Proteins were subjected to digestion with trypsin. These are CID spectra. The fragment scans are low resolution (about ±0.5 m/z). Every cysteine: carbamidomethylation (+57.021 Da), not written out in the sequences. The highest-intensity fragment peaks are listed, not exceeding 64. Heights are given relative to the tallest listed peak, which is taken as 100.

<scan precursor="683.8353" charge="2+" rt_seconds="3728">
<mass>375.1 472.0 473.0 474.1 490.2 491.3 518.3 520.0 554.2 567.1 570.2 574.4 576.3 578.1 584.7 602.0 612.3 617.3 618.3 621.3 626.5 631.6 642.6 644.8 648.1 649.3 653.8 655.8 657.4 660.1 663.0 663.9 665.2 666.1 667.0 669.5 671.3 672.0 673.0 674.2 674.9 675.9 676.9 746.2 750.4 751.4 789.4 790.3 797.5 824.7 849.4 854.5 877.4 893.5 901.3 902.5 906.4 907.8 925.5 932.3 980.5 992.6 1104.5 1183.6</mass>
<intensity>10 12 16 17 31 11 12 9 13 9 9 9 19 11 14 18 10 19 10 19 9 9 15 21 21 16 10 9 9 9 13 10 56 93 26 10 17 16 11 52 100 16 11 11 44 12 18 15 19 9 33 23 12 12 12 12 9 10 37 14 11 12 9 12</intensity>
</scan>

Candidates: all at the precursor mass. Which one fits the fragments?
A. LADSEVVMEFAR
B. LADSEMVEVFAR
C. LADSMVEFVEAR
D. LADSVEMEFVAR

C; LADSMVEFVEAR.

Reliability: almost certain
Interpreted peaks: 375.1 (y3) | 474.1 (y4) | 490.2 (a5) | 518.3 (b5) | 617.3 (b6) | 618.3 (b6+i) | 621.3 (y5) | 674.9 (precursor-18(2+)) | 750.4 (y6) | 751.4 (y6+i) | 849.4 (y7) | 893.5 (b8) | 980.5 (y8) | 992.6 (b9)